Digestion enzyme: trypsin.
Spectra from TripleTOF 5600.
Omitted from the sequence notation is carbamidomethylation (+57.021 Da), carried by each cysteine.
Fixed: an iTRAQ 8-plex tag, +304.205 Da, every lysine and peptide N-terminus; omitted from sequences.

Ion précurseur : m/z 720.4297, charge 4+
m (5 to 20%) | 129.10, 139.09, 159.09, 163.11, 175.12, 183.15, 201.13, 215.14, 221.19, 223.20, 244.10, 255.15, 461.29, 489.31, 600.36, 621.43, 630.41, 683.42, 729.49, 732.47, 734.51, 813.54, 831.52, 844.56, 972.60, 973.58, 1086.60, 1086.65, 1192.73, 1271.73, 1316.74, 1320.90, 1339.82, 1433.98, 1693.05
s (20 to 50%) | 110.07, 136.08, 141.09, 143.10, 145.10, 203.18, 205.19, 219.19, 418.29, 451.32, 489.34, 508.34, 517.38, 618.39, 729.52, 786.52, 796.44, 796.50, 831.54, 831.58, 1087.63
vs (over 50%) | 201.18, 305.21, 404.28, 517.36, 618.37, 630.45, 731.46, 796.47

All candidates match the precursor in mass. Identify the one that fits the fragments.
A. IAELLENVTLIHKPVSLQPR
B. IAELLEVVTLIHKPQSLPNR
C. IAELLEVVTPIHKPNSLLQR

Choice A, IAELLENVTLIHKPVSLQPR. Matched b and y ion counts: 12 for A, 7 for B and 7 for C.

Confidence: 90%
Fragment matches:
110.07 → Imm-H
175.12 → y1
255.15 → y2-NH3
418.29 → b1
489.34 → b2
600.36 → b3-H2O
618.37 → b3
683.42 → y9++
731.46 → b4
796.47 → y7
796.50 → y11++
844.56 → b5
973.58 → b6
1087.63 → b7
1693.05 → y12